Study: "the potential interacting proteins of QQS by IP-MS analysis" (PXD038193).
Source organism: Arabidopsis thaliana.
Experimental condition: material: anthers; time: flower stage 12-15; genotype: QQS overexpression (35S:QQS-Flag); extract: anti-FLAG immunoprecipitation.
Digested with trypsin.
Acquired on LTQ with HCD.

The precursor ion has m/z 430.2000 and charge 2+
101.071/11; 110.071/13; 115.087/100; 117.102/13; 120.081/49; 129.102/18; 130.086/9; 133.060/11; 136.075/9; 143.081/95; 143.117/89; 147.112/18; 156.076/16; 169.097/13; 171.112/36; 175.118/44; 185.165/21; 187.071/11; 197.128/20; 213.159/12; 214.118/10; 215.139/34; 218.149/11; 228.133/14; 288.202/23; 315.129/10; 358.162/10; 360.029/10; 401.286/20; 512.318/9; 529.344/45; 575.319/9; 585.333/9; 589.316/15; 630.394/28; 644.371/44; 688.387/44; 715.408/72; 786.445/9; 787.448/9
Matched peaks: none
Likeliest peptide: unidentified
Precursor neutral mass: 858.385 Da